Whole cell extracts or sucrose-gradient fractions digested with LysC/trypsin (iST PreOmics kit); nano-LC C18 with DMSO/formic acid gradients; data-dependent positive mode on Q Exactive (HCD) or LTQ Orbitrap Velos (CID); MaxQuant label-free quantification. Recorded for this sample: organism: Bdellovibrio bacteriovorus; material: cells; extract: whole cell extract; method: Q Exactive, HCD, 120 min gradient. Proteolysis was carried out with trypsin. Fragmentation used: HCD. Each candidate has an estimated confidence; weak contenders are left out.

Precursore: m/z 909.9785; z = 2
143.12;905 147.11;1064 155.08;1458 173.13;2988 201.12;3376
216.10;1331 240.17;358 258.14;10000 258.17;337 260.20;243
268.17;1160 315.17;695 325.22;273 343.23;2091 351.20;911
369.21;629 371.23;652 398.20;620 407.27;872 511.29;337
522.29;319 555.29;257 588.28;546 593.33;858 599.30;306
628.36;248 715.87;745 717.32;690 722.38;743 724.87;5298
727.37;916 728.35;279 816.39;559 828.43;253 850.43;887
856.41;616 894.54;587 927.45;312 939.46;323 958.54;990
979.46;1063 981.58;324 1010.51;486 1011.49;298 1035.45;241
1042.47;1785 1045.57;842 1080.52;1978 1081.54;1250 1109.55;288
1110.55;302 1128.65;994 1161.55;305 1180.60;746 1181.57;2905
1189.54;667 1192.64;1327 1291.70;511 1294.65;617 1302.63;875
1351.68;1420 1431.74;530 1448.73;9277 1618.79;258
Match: SLGLPGLTTEQEADFIK, probability 99%
Modifications: none
Calculated monoisotopic mass: 1817.9411 Da
Mass error: +0.7 ppm
Intensity explained: 68%
Backbone bonds with an ion: 15 of 16
From protein: Mcp protein (mcp, Q6MPC5)
Neutral mass: 1817.942 Da
Labelled peaks:
143.12;905[none] 147.11;1064[y1+] 155.08;1458[internal PG] 173.13;2988[a2+] 201.12;3376[b2+]
216.10;1331[none] 240.17;358[none] 258.14;10000[b3+] 258.17;337[none] 260.20;243[y2+]
268.17;1160[internal GLP] 315.17;695[none] 325.22;273[none] 343.23;2091[a4+] 351.20;911[none]
369.21;629[internal PGLT] 371.23;652[b4+] 398.20;620[none] 407.27;872[y3+] 511.29;337[none]
522.29;319[y4+] 555.29;257[none] 588.28;546[none] 593.33;858[y5+] 599.30;306[internal PGLTTE]
628.36;248[none] 715.87;745[y13-H2O++] 717.32;690[none] 722.38;743[y6+] 724.87;5298[y13++]
727.37;916[none] 728.35;279[none] 816.39;559[none] 828.43;253[none] 850.43;887[y7+]
856.41;616[none] 894.54;587[none] 927.45;312[none] 939.46;323[none] 958.54;990[none]
979.46;1063[y8+] 981.58;324[none] 1010.51;486[none] 1011.49;298[none] 1035.45;241[none]
1042.47;1785[none] 1045.57;842[none] 1080.52;1978[y9+] 1081.54;1250[none] 1109.55;288[none]
1110.55;302[none] 1128.65;994[none] 1161.55;305[none] 1180.60;746[none] 1181.57;2905[y10+]
1189.54;667[none] 1192.64;1327[none] 1291.70;511[none] 1294.65;617[y11+] 1302.63;875[none]
1351.68;1420[y12+] 1431.74;530[none] 1448.73;9277[y13+] 1618.79;258[none]
Another precursor seems to contribute: TNVTLVFSPM[+15.9949]QALLAAK (2+, m/z 910.51): b2+ 216.10, b3+ 315.17, b6+ 628.36, y9+ 958.54, y10+ 1045.57, y11+ 1192.64, y12+ 1291.70